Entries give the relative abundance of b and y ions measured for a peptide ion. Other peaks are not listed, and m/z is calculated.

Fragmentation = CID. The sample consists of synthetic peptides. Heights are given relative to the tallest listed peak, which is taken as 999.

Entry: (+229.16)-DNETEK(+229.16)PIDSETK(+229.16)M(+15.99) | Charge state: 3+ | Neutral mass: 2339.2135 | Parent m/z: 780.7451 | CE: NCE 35
m/z,intensidad,asignación
588.2827,272,b3
693.3875,91,b8^2
750.9009,999,b9^2
753.4014,136,y4
761.9312,136,y9^2
818.3729,91,b5
840.4334,182,y5
858.9382,91,b11^2
$$$$

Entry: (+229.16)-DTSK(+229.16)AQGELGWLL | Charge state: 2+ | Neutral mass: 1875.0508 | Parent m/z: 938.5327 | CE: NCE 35
m/z,intensidad,asignación
345.1971,66,b1
446.2448,22,b2
545.3188,77,b6^2
573.8296,66,b7^2
601.3708,11,y5
638.3509,373,b8^2
672.3979,11,y10^2
694.8929,406,b9^2
715.9139,33,y11^2
723.4036,801,b10^2
766.4377,11,y12^2
787.4349,11,y7
816.4433,999,b11^2
872.9854,900,b12^2
890.5347,77,b4
915.4935,33,y8
961.5718,55,b5
1089.6305,99,b6
1146.6519,22,b7
1275.6945,77,b8
1343.7885,11,y10
1388.7786,33,b9
1430.8204,22,y11
1445.8000,44,b10
1531.8682,55,y12
$$$$

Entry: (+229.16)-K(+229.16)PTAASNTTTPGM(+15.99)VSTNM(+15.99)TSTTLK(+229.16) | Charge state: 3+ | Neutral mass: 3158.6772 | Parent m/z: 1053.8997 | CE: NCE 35
m/z,intensidad,asignación
376.2757,157,y1
393.2679,20,b3^2
464.3050,39,b5^2
489.3598,78,y2
564.8425,118,b7^2
587.4281,118,b1
590.4075,98,y3
615.3663,118,b8^2
621.3340,39,y9^2
664.8501,39,y10^2
665.8902,157,b9^2
684.4809,20,b2
691.4551,78,y4
714.3843,20,y11^2
716.4140,627,b10^2
778.4872,118,y5
785.5286,20,b3
793.4511,98,b12^2
856.5657,137,b4
864.9391,783,y14^2
866.9688,176,b13^2
879.5349,157,y6
915.4630,255,y15^2
916.5031,588,b14^2
927.6028,59,b5
960.0190,157,b15^2
965.9868,59,y16^2
1010.5429,215,b16^2
1014.6348,118,b6
1016.5106,39,y17^2
1026.5703,333,y7
1067.5643,39,b17^2
1128.6777,98,b7
1140.6132,215,y8
1152.5667,39,y20^2
1191.6060,157,b19^2
1229.7255,98,b8
1235.1219,39,b20^2
1241.6609,137,y9
1285.6458,78,b21^2
1287.1355,157,y23^2
1328.6929,431,y10
1330.7731,215,b9
1336.1696,235,b22^2
1392.7117,176,b23^2
1427.7614,137,y11
1431.8208,999,b10
1574.7968,39,y12
1585.8950,39,b12
1631.8181,39,y13
1728.8710,392,y14
1829.9186,39,y15
1831.9988,39,b14
$$$$

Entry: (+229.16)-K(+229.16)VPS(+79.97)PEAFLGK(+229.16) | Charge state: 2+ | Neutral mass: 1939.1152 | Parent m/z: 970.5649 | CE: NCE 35
m/z,intensidad,asignación
376.2757,130,y1
433.2972,100,y2
546.3813,80,y3
579.2939,10,y8^2
587.4281,579,b1
588.8251,110,b6^2
624.3437,30,b7^2
627.8203,10,y9^2
677.3545,20,y10^2
686.4965,999,b2
693.4497,110,y4
697.8779,130,b8^2
754.4199,30,b9^2
764.4868,250,y5
782.9307,679,b10^2
783.5493,130,b3
893.5294,70,y6
950.5477,30,b4
990.5822,789,y7
1157.5806,340,y8
1176.6429,50,b6
1247.6801,30,b7
1254.6333,509,y9
1353.7017,50,y10
1394.7485,20,b8
1507.8326,20,b9
1564.8540,20,b10
$$$$

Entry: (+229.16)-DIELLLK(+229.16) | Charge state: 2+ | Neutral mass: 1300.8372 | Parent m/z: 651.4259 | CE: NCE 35
m/z,intensidad,asignación
345.1971,779,b1
376.2757,789,y1
458.2812,350,b2
489.3598,889,y2
587.3238,989,b3
602.4438,639,y3
700.4079,779,b4
715.5280,769,y4
813.4919,999,b5
844.5705,589,y5
926.5760,509,b6
957.6546,500,y6
$$$$

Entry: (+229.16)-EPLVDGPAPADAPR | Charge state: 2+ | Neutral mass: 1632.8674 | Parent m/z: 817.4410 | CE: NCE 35
m/z,intensidad,asignación
272.1717,10,y2
343.2088,220,y3
359.2128,190,b1
456.2656,10,b2
458.2358,10,y4
569.3496,50,b3
626.3256,40,y6
638.3383,40,y13^2
668.4180,90,b4
697.3628,10,y7
783.4450,899,b5
794.4155,40,y8
840.4664,30,b6
851.4370,999,y9
966.4639,100,y10
1008.5563,60,b8
1065.5323,30,y11
1275.6692,310,y13
1291.6731,270,b11
1362.7102,30,b12
$$$$

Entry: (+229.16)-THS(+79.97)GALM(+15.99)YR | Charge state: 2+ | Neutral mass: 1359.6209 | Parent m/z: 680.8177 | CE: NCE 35
m/z,intensidad,asignación
299.6545,10,y4^2
331.2179,150,b1
335.1731,10,y5^2
338.1823,120,y2
346.6519,10,b4^2
382.1705,20,b5^2
438.7125,20,b6^2
447.1830,30,y7^2
468.2768,210,b2
485.2177,210,y3
512.2302,10,b7^2
515.7125,30,y8^2
593.7619,80,b8^2
598.3018,210,y4
635.2751,150,b3
669.3389,90,y5
726.3604,999,y6
763.3337,110,b5
876.4178,220,b6
893.3587,130,y7
1023.4532,90,b7
1030.4176,50,y8
1186.5165,70,b8
$$$$

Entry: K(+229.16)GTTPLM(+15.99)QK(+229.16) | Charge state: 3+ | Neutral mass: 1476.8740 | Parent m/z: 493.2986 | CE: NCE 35
m/z,intensidad,asignación
252.6708,10,y2^2
309.1946,10,b4^2
326.1885,130,y3^2
376.2757,160,y1
414.2631,90,b6^2
415.2866,140,b2
431.2569,729,y5^2
481.7808,999,y6^2
504.3343,140,y2
516.3343,20,b3
551.8101,80,b8^2
617.3820,420,b4
651.3697,110,y3
764.4538,20,y4
827.5188,50,b6
861.5065,10,y5
$$$$

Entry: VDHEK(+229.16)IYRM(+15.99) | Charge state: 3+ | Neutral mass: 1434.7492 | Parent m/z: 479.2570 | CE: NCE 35
m/z,intensidad,asignación
166.0532,67,y1
215.1026,33,b2
322.1544,67,y2
352.1616,166,b3
419.7346,766,b5^2
485.2177,166,y3
542.8047,999,y6^2
557.8083,100,b7^2
598.3018,300,y4
611.3342,533,y7^2
635.8589,166,b8^2
668.8477,166,y8^2
$$$$

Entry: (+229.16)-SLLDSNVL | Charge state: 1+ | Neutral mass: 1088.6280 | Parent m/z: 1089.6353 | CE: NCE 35
m/z,intensidad,asignación
317.2022,10,b1
430.2863,70,b2
543.3704,150,b3
658.3973,769,b4
745.4293,140,b5
859.4723,609,b6
958.5406,999,b7
$$$$

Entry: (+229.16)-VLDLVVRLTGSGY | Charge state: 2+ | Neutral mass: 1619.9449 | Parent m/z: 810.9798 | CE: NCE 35
m/z,intensidad,asignación
239.1026,10,y2
329.2386,190,b1
442.3227,110,b2
484.2038,10,y5
512.8395,100,b7^2
557.3496,909,b3
569.3815,20,b8^2
597.2878,50,y6
619.9053,50,b9^2
648.4161,60,b10^2
670.4337,210,b4
691.9321,80,b11^2
720.4428,160,b12^2
753.3890,100,y7
769.5021,290,b5
852.4574,120,y8
868.5705,130,b6
951.5258,140,y9
1024.6716,30,b7
1064.6099,999,y10
1137.7557,20,b8
1179.6368,210,y11
1238.8033,20,b9
1292.7208,350,y12
1295.8248,10,b10
$$$$

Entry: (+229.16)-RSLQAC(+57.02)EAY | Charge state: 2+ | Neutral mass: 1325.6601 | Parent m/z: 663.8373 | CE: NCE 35
m/z,intensidad,asignación
253.1183,40,y2
357.7266,80,b4^2
382.1609,20,y3
386.2713,50,b1
393.2452,60,b5^2
473.3033,190,b2
537.7818,999,b7^2
542.1915,50,y4
573.3004,869,b8^2
586.3874,80,b3
613.2286,30,y5
714.4460,130,b4
741.2872,10,y6
785.4831,100,b5
854.3713,70,y7
945.5137,40,b6
1074.5564,90,b7
1145.5935,60,b8
$$$$

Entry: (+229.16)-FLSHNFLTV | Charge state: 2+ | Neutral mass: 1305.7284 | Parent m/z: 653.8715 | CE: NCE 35
m/z,intensidad,asignación
357.7104,20,b4^2
414.7319,300,b5^2
465.7558,10,y8^2
479.2864,20,y4
488.2661,999,b6^2
490.3227,20,b2
544.8082,849,b7^2
577.3547,50,b3
595.3320,450,b8^2
714.4136,60,b4
828.4565,50,b5
975.5250,40,b6
1088.6090,30,b7
$$$$

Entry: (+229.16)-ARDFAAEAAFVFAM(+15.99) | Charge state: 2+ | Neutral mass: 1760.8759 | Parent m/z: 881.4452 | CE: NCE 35
m/z,intensidad,asignación
301.2073,20,b1
384.1588,50,y3
457.3084,20,b2
483.2272,40,y4
495.7639,40,b7^2
531.2825,70,b8^2
566.8011,310,b9^2
572.3354,120,b3
630.2956,30,y5
640.3353,639,b10^2
689.8694,889,b11^2
701.3327,230,y6
719.4038,20,b4
731.3452,20,y13^2
763.4037,689,b12^2
772.3698,999,y7
790.4409,60,b5
798.9222,569,b13^2
861.4780,60,b6
972.4495,10,y9
990.5206,130,b7
1061.5577,60,b8
1132.5948,150,b9
1190.5551,20,y11
1279.6632,130,b10
1378.7317,200,b11
1525.8000,60,b12
1596.8372,30,b13
$$$$